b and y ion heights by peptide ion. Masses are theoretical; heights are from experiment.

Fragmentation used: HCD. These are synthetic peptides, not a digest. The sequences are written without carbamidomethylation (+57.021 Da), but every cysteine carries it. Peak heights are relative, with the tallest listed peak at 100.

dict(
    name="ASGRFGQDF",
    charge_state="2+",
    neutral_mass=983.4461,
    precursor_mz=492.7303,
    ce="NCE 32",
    mz=np.array([159.076, 166.086, 281.113, 352.677, 372.199, 410.191, 457.212, 519.267, 576.289, 704.347, 769.363, 819.374, 826.384, 913.416]),
    relInt=np.array([29.0, 96.0, 48.0, 3.0, 26.0, 3.0, 3.0, 8.0, 22.0, 78.0, 3.0, 100.0, 74.0, 53.0]),
    ion=["b2", "y1", "y2", "b7++", "b4", "b8++", "y8++", "b5", "b6", "b7", "y6", "b8", "y7", "y8"]
)

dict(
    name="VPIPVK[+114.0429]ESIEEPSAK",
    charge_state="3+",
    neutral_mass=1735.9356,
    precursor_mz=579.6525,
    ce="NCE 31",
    mz=np.array([147.113, 197.128, 218.150, 305.182, 310.213, 387.206, 402.235, 407.265, 439.261, 506.334, 531.277, 616.312, 660.320, 665.846, 714.372, 770.914, 773.404, 819.441, 860.436, 877.514, 964.546, 989.479, 1231.616, 1427.738]),
    relInt=np.array([3.0, 27.0, 3.0, 2.0, 9.0, 1.0, 24.0, 3.0, 7.0, 4.0, 8.0, 10.0, 29.0, 3.0, 100.0, 14.0, 11.0, 5.0, 13.0, 2.0, 2.0, 11.0, 3.0, 1.0]),
    ion=["y1", "b2", "y2", "y3", "b3", "y7++", "y4", "b4", "b7++", "b5", "y5", "y10++", "y6", "y11++", "y12++", "y13++", "y7", "y14++", "y8", "b7", "b8", "y9", "y10", "y12"]
)

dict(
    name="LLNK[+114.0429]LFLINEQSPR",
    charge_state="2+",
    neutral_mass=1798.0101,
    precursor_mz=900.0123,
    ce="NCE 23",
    mz=np.array([175.119, 227.175, 272.172, 341.218, 359.204, 487.262, 583.356, 616.305, 696.440, 729.907, 730.348, 786.928, 843.470, 956.516, 1069.677, 1103.584, 1183.720, 1216.668, 1312.762, 1440.821, 1458.806, 1527.853]),
    relInt=np.array([3.0, 4.0, 22.0, 7.0, 24.0, 11.0, 29.0, 16.0, 62.0, 16.0, 81.0, 58.0, 71.0, 71.0, 53.0, 100.0, 10.0, 47.0, 8.0, 9.0, 4.0, 9.0]),
    ion=["y1", "b2", "y2", "b3", "y3", "y4", "b4", "y5", "b5", "y11++", "y6", "y12++", "y13++", "y8", "b8", "y9", "b9", "y10", "b10", "b11", "y11", "b12"]
)

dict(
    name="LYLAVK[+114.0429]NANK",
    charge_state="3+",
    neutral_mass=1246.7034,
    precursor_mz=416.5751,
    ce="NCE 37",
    mz=np.array([147.113, 261.156, 277.155, 332.193, 390.239, 446.236, 688.374, 787.442, 858.479, 971.563]),
    relInt=np.array([26.0, 41.0, 100.0, 28.0, 16.0, 79.0, 57.0, 27.0, 35.0, 6.0]),
    ion=["y1", "y2", "b2", "y3", "b3", "y4", "y5", "y6", "y7", "y8"]
)

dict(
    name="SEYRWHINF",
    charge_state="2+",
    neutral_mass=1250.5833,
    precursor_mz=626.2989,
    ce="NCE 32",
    mz=np.array([166.086, 217.082, 280.129, 393.213, 430.196, 486.738, 518.262, 530.272, 536.246, 543.759, 722.326, 859.385, 872.453, 972.469, 1035.516, 1086.512]),
    relInt=np.array([8.8, 9.9, 22.0, 2.2, 71.4, 16.5, 4.4, 5.5, 15.4, 38.5, 11.0, 100.0, 3.3, 20.9, 8.8, 3.3]),
    ion=["y1", "b2", "y2", "y3", "b6++", "b7++", "y7++", "y4", "b4", "b8++", "b5", "b6", "y6", "b7", "y7", "b8"]
)

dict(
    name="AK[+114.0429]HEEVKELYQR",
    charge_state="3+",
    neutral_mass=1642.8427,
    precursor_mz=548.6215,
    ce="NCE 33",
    mz=np.array([175.119, 303.178, 314.182, 355.167, 404.701, 418.735, 451.241, 466.241, 468.269, 532.790, 533.270, 579.325, 589.812, 597.312, 665.841, 671.344, 708.367, 735.373, 786.910, 808.395, 836.462, 935.531, 1064.573, 1193.616]),
    relInt=np.array([9.0, 8.0, 8.0, 4.0, 2.0, 20.0, 6.0, 34.0, 16.0, 5.0, 15.0, 50.0, 4.0, 15.0, 100.0, 2.0, 84.0, 3.0, 7.0, 23.0, 20.0, 6.0, 10.0, 6.0]),
    ion=["y1", "y2", "b2", "b5++", "b6++", "y6++", "b3", "y3", "y7++", "y8++", "b8++", "y4", "b9++", "y9++", "y10++", "b10++", "y5", "b11++", "y11++", "b6", "y6", "y7", "y8", "y9"]
)

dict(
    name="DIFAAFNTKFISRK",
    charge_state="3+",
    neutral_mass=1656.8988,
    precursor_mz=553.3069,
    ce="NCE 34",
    mz=np.array([147.113, 229.118, 376.187, 390.246, 440.274, 447.224, 497.296, 503.330, 570.830, 606.348, 641.867, 650.398, 715.401, 778.493, 879.541, 993.584, 1140.652]),
    relInt=np.array([13.0, 31.5, 7.4, 7.4, 1.9, 1.9, 9.3, 7.4, 20.4, 50.0, 61.1, 20.4, 100.0, 7.4, 7.4, 7.4, 1.9]),
    ion=["y1", "b2", "b3", "y3", "y7++", "b4", "y8++", "y4", "y9++", "y10++", "y11++", "y5", "y12++", "y6", "y7", "y8", "y9"]
)

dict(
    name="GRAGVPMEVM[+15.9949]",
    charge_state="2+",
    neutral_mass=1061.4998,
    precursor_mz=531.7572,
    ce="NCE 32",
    mz=np.array([166.053, 214.130, 265.122, 269.658, 335.179, 342.188, 394.164, 399.700, 441.257, 449.234, 538.310, 622.258, 669.350, 798.393, 897.461]),
    relInt=np.array([93.0, 2.0, 36.0, 10.0, 2.0, 3.0, 1.0, 7.0, 41.0, 2.0, 2.0, 13.0, 22.0, 100.0, 26.0]),
    ion=["y1", "b2", "y2", "b6++", "b7++", "b4", "y3", "b8++", "b5", "b9++", "b6", "y5", "b7", "b8", "b9"]
)